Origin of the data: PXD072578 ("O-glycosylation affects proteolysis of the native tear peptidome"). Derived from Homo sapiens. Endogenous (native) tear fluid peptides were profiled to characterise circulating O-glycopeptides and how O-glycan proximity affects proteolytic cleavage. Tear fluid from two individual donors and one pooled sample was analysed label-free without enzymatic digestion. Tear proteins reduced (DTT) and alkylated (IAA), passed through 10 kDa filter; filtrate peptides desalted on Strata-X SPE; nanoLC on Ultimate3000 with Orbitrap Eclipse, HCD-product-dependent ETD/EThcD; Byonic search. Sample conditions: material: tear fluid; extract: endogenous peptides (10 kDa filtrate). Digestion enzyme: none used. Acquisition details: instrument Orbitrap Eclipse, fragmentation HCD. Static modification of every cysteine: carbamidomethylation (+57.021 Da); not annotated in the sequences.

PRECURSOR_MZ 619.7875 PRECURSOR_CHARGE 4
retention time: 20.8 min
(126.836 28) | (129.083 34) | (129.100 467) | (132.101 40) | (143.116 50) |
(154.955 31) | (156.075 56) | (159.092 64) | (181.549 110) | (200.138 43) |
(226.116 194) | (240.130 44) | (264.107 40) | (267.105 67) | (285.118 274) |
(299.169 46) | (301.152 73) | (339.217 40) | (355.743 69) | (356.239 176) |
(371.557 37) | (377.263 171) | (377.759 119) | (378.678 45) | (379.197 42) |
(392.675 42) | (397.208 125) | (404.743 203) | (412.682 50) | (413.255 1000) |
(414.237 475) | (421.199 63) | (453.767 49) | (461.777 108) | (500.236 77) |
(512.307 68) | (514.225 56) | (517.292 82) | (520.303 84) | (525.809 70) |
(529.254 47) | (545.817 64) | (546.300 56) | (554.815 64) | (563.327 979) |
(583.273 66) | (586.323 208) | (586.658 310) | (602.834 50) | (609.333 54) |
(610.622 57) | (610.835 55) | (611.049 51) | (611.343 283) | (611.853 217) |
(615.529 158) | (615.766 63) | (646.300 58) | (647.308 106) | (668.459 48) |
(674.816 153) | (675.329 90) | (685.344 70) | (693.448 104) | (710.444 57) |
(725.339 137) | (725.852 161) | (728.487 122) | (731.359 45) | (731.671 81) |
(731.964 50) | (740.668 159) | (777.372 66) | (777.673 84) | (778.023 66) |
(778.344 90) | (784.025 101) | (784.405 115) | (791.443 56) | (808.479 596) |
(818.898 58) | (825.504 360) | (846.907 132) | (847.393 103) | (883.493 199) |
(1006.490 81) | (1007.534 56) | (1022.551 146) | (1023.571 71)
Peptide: KQSESSHGWTGPSTGVRQGSHHE (90%)
Modified residues: none | Formula: C102H154N36O37 | Theoretical neutral mass: 2475.1276 Da | Mass error: -2.7 ppm | Share of listed intensity explained: 15% | Bonds covered: 9 of 22 | Source protein: Filaggrin (FLG, P20930) | Position in protein: 801-823 | Organism: Homo sapiens | Order not fixed by the main ion series: K1-Q2, S3-S6, P12-T14, G15-H21, H22-E23
Marked peaks:
mz,ion
285.12,y2
740.67,y21+++
615.53,prec-NH3++++
674.82,y13++
725.34,y14++
846.91,y16++
647.31,b6
1006.49,y9
267.11,y2-H2O
159.09,imm. W
421.20,b8++
646.30,y12++
610.62,y17+++
514.23,b9++
412.68,b8-NH3++
731.36,b21+++
240.13,b2-NH3
129.08,b2++